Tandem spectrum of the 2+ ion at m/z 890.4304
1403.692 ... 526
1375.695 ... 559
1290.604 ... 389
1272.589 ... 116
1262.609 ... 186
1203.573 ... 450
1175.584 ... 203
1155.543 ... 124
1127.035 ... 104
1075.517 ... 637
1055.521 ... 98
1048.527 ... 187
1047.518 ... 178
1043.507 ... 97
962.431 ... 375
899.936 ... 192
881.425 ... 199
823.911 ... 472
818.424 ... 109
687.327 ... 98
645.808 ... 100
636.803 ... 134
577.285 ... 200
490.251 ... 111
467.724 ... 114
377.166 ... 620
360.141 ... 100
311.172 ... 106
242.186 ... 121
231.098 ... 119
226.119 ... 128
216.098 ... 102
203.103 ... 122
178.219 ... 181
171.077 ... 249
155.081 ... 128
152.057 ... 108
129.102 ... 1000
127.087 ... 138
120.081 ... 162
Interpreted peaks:
y3+	377.166
y4+	490.251
y5+	577.285
y7+	818.424
b2+	231.098
b3+	360.141
b8+	962.431
b9+	1075.517
b10+	1203.573
b11+	1290.604
b11++	645.808
b12+	1403.692
b14++	823.911
y6-H2O+	687.327
b11-H2O+	1272.589
b11-H2O++	636.803
a2+	203.103
a9+	1047.518
a10+	1175.584
a11+	1262.609
a12+	1375.695
parent-H2O++	881.425
int. QS	216.098
int. LK	242.186
imm F	120.081
a9+ isotope	1048.527
Sequence: TEEQRNGFIQSLKDD
Assignment confidence: secure
Modified residues: none | Calculated mass: 1778.8435 Da | Share of listed intensity explained: 70% | Bonds covered: 8 of 14 | Protein: Immunoglobulin G-binding protein A (spa, P38507) | Residues: 292-306 | Order not shown by the fragments: T1-E2, Q4-F8, K13-D14

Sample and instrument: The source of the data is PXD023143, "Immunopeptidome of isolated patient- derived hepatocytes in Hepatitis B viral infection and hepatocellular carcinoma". Derived from Homo sapiens. The study maps HLA class I peptides presented by primary hepatocytes isolated from liver tissue of patients with HBV infection and/or hepatocellular carcinoma, to find HBV-derived and tumour-associated antigen peptides for immunotherapy. Hepatocytes from tumour-free and tumour tissues were isolated without perfusion, HLA-I complexes were immunoprecipitated, and the eluted peptides were identified by LC-MS/MS. Recorded for this sample: extract: HLA-I bound peptides (immunoprecipitation). Measurement was carried out with no protease digestion. Note that the data were acquired on Orbitrap Fusion Lumos with HCD fragmentation.